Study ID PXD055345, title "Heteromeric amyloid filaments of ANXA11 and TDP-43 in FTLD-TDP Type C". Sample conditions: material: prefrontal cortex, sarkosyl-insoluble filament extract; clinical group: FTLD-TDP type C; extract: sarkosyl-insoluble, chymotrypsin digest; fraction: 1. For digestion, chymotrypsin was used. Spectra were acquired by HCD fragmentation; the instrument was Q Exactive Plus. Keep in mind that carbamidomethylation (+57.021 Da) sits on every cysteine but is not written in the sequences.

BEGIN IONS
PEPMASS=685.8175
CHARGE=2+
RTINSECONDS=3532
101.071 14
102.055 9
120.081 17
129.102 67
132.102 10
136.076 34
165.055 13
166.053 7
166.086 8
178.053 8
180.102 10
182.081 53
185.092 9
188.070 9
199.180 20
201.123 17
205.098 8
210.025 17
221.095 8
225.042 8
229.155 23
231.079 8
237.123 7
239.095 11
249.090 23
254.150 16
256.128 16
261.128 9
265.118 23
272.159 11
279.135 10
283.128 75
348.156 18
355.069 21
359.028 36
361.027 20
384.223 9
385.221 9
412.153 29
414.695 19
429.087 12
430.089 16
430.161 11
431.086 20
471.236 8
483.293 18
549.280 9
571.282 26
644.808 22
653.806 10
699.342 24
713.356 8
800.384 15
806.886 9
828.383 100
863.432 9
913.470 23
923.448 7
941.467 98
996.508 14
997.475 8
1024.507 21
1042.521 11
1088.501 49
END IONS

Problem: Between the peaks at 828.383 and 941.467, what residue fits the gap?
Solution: The gap equals 113.084 and corresponds to leucine or isoleucine (L/I), which has a residue mass of 113.084.

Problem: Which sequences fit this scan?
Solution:
1. DLRADQELM(ox)TY [99%]

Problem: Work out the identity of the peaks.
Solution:
m/z 101.071: imm. Q
m/z 102.055: imm. E
m/z 136.076: imm. Y
m/z 182.081: y1
m/z 201.123: a2
m/z 221.095: internal M(ox)T-CO
m/z 231.079: internal M(ox)T-H2O
m/z 249.090: internal M(ox)T
m/z 261.128: internal LM(ox)
m/z 265.118: y2-H2O
m/z 283.128: y2
m/z 385.221: b3
m/z 412.153: y3-H2O
m/z 414.695: b7^2
m/z 430.161: y3
m/z 471.236: b8^2
m/z 571.282: b5
m/z 699.342: b6
m/z 800.384: a7
m/z 828.383: b7
m/z 913.470: a8
m/z 923.448: b8-H2O
m/z 941.467: b8
m/z 1024.507: b9-CH4SO
m/z 1088.501: b9

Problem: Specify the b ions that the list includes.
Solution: b3, b5, b6, b7, b8 and b9.

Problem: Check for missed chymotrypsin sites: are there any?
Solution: 2 altogether: after L2 and L8.

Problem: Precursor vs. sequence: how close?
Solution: theoretical_mz=685.8165; error=+1.5 ppm.

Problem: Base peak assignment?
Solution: The identity of the m/z 828.383 peak is b7: the first 7 residues (DLRADQE), charge 1+.